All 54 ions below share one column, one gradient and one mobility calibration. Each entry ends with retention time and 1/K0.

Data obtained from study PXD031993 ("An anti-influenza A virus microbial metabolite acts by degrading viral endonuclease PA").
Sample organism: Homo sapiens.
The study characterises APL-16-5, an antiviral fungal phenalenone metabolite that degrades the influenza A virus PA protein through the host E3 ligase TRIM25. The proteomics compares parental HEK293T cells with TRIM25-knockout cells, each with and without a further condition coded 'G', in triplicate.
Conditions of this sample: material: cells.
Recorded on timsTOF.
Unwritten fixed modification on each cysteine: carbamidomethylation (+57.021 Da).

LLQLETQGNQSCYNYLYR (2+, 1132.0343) RT 56.5 min; 1/K0 = 1.249
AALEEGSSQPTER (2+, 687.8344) RT 9.8 min; 1/K0 = 0.964
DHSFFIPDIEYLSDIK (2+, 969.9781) RT 82.3 min; 1/K0 = 1.179
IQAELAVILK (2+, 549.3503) RT 59.1 min; 1/K0 = 0.880
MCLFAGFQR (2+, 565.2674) RT 57.7 min; 1/K0 = 0.900
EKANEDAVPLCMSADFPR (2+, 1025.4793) RT 50.2 min; 1/K0 = 1.188
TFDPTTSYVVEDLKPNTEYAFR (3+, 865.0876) RT 64.5 min; 1/K0 = 0.979
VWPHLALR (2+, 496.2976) RT 42.2 min; 1/K0 = 0.872
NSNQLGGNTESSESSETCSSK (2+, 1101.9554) RT 8.1 min; 1/K0 = 1.177
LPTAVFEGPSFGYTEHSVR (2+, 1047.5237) RT 55.4 min; 1/K0 = 1.287
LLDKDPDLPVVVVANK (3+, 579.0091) RT 51.8 min; 1/K0 = 0.917
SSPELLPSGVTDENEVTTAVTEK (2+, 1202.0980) RT 55.3 min; 1/K0 = 1.289
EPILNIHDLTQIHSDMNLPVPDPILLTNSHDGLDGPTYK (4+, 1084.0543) RT 81.3 min; 1/K0 = 1.195
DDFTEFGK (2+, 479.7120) RT 32.6 min; 1/K0 = 0.817
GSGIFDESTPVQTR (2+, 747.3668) RT 36.8 min; 1/K0 = 1.006
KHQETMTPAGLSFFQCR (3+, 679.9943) RT 46.1 min; 1/K0 = 0.870
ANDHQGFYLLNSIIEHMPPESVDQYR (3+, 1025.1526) RT 80.7 min; 1/K0 = 1.074
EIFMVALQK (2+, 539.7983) RT 55.9 min; 1/K0 = 0.877
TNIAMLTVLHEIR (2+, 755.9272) RT 64.2 min; 1/K0 = 1.102
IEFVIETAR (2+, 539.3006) RT 48.3 min; 1/K0 = 0.885
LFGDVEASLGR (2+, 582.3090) RT 49.4 min; 1/K0 = 0.902
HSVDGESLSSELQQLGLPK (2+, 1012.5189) RT 63.3 min; 1/K0 = 1.203
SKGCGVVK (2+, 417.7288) RT 3.2 min; 1/K0 = 0.777
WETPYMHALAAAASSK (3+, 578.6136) RT 52.8 min; 1/K0 = 0.828
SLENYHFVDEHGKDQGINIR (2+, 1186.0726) RT 32.6 min; 1/K0 = 1.268
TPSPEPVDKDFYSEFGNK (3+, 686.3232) RT 43.9 min; 1/K0 = 0.877
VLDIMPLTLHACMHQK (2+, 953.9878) RT 54.2 min; 1/K0 = 1.257
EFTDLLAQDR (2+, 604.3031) RT 47.8 min; 1/K0 = 0.925
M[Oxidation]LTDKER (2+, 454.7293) RT 6.5 min; 1/K0 = 0.835
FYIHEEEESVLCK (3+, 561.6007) RT 37.0 min; 1/K0 = 0.825
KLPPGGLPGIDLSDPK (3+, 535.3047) RT 49.9 min; 1/K0 = 0.793
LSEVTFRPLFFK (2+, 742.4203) RT 64.8 min; 1/K0 = 1.060
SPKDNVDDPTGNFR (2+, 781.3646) RT 17.4 min; 1/K0 = 1.008
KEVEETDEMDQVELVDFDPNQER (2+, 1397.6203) RT 55.5 min; 1/K0 = 1.339
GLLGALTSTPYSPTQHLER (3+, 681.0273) RT 57.3 min; 1/K0 = 0.872
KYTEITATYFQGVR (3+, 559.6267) RT 41.9 min; 1/K0 = 0.833
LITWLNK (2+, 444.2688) RT 45.8 min; 1/K0 = 0.788
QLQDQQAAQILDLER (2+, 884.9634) RT 53.8 min; 1/K0 = 1.107
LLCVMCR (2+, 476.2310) RT 31.5 min; 1/K0 = 0.822
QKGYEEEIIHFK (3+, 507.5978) RT 31.2 min; 1/K0 = 0.825
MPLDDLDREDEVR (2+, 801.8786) RT 36.6 min; 1/K0 = 1.054
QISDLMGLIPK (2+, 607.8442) RT 74.3 min; 1/K0 = 0.936
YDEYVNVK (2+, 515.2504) RT 20.6 min; 1/K0 = 0.875
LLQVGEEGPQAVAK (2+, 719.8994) RT 33.9 min; 1/K0 = 1.007
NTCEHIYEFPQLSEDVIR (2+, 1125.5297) RT 59.9 min; 1/K0 = 1.272
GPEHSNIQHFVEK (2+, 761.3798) RT 13.2 min; 1/K0 = 1.059
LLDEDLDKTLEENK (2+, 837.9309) RT 41.9 min; 1/K0 = 1.107
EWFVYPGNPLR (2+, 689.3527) RT 67.7 min; 1/K0 = 0.978
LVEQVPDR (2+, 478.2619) RT 15.9 min; 1/K0 = 0.825
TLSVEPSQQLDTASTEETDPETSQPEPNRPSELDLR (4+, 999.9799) RT 48.4 min; 1/K0 = 1.082
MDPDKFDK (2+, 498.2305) RT 11.0 min; 1/K0 = 0.852
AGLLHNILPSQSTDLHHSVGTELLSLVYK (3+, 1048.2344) RT 76.1 min; 1/K0 = 1.129
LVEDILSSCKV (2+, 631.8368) RT 47.3 min; 1/K0 = 0.939
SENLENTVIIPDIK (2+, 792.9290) RT 59.4 min; 1/K0 = 1.056